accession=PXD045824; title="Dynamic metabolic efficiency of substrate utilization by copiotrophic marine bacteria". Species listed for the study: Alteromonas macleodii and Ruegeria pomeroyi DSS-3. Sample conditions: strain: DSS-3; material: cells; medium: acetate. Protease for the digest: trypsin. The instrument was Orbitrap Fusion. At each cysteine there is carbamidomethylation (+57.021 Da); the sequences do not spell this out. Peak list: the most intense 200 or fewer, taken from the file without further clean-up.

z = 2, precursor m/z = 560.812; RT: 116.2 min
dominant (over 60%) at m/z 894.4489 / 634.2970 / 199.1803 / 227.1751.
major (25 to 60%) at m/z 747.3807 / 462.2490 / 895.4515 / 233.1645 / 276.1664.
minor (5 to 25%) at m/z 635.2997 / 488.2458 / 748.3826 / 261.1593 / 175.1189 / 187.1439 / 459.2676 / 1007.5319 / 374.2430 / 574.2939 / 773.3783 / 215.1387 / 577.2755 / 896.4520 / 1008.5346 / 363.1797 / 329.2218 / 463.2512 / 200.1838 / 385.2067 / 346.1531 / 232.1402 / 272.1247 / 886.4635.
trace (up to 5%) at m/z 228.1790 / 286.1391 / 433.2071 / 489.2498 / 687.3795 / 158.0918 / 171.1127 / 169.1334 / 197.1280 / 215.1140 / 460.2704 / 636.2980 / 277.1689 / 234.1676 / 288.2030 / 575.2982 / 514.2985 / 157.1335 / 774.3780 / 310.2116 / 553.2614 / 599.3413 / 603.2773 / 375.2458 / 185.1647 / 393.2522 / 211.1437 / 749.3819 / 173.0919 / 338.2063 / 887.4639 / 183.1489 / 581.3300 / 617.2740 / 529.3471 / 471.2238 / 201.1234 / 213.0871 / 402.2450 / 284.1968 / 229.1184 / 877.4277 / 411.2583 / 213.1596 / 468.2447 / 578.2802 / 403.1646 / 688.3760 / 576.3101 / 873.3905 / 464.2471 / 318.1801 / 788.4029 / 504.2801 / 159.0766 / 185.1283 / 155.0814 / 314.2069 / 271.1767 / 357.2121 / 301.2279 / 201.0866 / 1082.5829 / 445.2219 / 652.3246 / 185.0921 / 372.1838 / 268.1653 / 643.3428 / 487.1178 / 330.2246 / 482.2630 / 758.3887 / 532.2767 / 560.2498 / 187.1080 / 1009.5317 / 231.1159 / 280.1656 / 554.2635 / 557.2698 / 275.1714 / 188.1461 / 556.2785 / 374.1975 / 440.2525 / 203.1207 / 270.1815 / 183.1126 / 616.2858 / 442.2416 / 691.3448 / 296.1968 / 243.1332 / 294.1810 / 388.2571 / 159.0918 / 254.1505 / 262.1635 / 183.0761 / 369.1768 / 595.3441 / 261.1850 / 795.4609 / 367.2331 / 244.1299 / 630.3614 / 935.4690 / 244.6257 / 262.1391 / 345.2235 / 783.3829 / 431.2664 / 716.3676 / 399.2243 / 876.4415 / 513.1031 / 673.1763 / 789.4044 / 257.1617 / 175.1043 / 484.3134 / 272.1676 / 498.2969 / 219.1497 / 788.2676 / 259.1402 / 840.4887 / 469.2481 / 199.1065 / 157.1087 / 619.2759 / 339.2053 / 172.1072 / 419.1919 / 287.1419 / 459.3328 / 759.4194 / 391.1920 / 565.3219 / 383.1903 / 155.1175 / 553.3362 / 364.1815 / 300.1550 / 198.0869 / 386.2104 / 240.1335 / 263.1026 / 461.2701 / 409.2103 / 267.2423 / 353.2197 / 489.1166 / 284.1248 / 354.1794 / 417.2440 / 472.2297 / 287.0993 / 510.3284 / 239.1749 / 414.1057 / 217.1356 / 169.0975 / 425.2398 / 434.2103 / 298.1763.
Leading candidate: ILFLGDVMGR
Conf.: high, 99%
Mods: none | Elemental formula: C51H85N13O13S | Calculated monoisotopic mass: 1119.6111 Da | Matched intensity: 70% | Backbone bonds with an ion: 9 of 9 | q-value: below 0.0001 | From protein: Ser/Thr protein phosphatase family protein (SPO2953, Q5LP95) | Protein's organism: Ruegeria pomeroyi | Neutral mass: 1119.609 Da
Matched peaks: y1 at 175.1189 | y2 at 232.1402 | y3 at 363.1797 | y4 at 462.2490 | y5 at 577.2755 | y6 at 634.2970 | y7 at 747.3807 | y7(2+) at 374.1975 | y8 at 894.4489 | y9 at 1007.5319 | b2 at 227.1751 | b3 at 374.2430 | y1-H2O at 157.1087 | y1-NH3 at 158.0918 | y2-NH3 at 215.1140 | y3-NH3 at 346.1531 | y4-NH3 at 445.2219 | y6-H2O at 616.2858 | y6-NH3 at 617.2740 | y8-H2O at 876.4415 | y8-NH3 at 877.4277 | a2 at 199.1803 | int LG at 171.1127 | int VM-CO at 203.1207 | int VM at 231.1159 | int LF-CO at 233.1645 | int LF at 261.1593 | int GDV at 272.1247 | int LGD at 286.1391 | int FLG at 318.1801 | int LGDV at 385.2067 | int GDVM at 403.1646 | int LFLG at 431.2664 | int FLGD at 433.2071 | a2 iso1 at 200.1838 | b2 iso1 at 228.1790 | int LF-CO iso1 at 234.1676 | int LF iso1 at 262.1635 | int LGD iso1 at 287.1419 | y3 iso1 at 364.1815 | b3 iso1 at 375.2458 | int LGDV iso1 at 386.2104 | int FLGD iso1 at 434.2103 | y4 iso1 at 463.2512 | y5 iso1 at 578.2802 | y6 iso1 at 635.2997 | y6 iso2 at 636.2980 | y7 iso1 at 748.3826 | y7 iso2 at 749.3819 | y8 iso1 at 895.4515 | y8 iso2 at 896.4520 | y9 iso1 at 1008.5346 | y9 iso2 at 1009.5317